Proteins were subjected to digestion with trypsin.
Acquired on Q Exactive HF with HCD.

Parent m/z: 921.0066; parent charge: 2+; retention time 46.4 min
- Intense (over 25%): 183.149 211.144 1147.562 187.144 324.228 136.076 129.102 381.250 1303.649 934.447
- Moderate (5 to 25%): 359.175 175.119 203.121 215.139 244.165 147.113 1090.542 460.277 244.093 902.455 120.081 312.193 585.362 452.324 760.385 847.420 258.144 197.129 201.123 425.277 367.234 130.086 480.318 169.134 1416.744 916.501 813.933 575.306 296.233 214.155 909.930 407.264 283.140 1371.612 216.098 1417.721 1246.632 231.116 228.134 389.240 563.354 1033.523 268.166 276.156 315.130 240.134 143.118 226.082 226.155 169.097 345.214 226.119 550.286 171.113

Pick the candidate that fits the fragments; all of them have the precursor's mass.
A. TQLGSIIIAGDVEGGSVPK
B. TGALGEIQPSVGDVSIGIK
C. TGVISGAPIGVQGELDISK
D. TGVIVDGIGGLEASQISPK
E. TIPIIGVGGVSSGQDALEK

E fits best.

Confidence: confident
Matched peaks: y1-18 at 129.102 | y1-17 at 130.086 | y1 at 147.113 | a2 at 187.144 | b2-18 at 197.129 | b2 at 215.139 | y2-18 at 258.144 | y2 at 276.156 | b3 at 312.193 | int(QDA) at 315.130 | int(IPI) at 324.228 | int(PIIG) at 381.250 | y3 at 389.240 | b4-18 at 407.264 | b4 at 425.277 | y4 at 460.277 | int(PIIGV) at 480.318 | y5 at 575.306 | y7 at 760.385 | y17(2+) at 813.933 | y8 at 847.420 | y9 at 934.447 | y10 at 1033.523 | y11 at 1090.542 | y12 at 1147.562 | y13 at 1246.632 | y14 at 1303.649 | y15 at 1416.744